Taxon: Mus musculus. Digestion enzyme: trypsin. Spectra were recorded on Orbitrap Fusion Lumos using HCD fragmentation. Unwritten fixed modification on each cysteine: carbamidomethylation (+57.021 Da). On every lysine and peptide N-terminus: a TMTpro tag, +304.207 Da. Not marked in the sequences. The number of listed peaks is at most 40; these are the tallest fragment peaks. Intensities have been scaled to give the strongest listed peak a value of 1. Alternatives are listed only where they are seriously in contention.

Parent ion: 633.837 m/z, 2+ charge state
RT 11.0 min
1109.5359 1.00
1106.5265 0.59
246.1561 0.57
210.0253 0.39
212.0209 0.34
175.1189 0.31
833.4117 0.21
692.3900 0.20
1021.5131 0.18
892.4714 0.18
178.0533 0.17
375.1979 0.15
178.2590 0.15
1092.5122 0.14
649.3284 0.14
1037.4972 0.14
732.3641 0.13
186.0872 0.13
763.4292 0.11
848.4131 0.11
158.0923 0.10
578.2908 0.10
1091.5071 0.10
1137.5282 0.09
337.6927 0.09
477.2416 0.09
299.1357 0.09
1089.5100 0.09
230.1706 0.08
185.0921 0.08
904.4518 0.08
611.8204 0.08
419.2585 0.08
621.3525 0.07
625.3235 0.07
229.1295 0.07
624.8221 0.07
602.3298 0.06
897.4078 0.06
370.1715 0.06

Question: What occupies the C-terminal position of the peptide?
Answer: The residue is arginine (R).

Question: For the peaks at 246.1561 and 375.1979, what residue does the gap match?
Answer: The difference is 129.0418, which corresponds to glutamate (E), residue mass 129.0426.

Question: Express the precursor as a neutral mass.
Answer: 1265.659 Da, the result of (m/z minus 1.00728) times 2.

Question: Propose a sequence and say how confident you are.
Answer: NTTAAEEAR [99%]

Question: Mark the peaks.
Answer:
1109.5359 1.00 [n/a]
1106.5265 0.59 [n/a]
246.1561 0.57 [y2]
210.0253 0.39 [n/a]
212.0209 0.34 [n/a]
175.1189 0.31 [y1]
833.4117 0.21 [n/a]
692.3900 0.20 [b4]
1021.5131 0.18 [b7]
892.4714 0.18 [b6]
178.0533 0.17 [n/a]
375.1979 0.15 [y3]
178.2590 0.15 [n/a]
1092.5122 0.14 [n/a]
649.3284 0.14 [n/a]
1037.4972 0.14 [n/a]
732.3641 0.13 [n/a]
186.0872 0.13 [n/a]
763.4292 0.11 [b5]
848.4131 0.11 [y8]
158.0923 0.10 [y1-NH3]
578.2908 0.10 [n/a]
1091.5071 0.10 [n/a]
1137.5282 0.09 [n/a]
337.6927 0.09 [n/a]
477.2416 0.09 [n/a]
299.1357 0.09 [n/a]
1089.5100 0.09 [n/a]
230.1706 0.08 [n/a]
185.0921 0.08 [n/a]
904.4518 0.08 [n/a]
611.8204 0.08 [n/a]
419.2585 0.08 [b1]
621.3525 0.07 [b3]
625.3235 0.07 [prec-NH3 2+]
229.1295 0.07 [y2-NH3]
624.8221 0.07 [n/a]
602.3298 0.06 [n/a]
897.4078 0.06 [n/a]
370.1715 0.06 [n/a]

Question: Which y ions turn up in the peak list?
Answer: y1, y2, y3 and y8.

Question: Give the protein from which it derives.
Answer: Importin-5 (Ipo5, Q8BKC5), residues 51 to 59.

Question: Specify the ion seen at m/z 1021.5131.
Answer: That peak, m/z 1021.5131, is b7: the first 7 residues (NTTAAEE), charge 1+.

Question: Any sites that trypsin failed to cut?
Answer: None.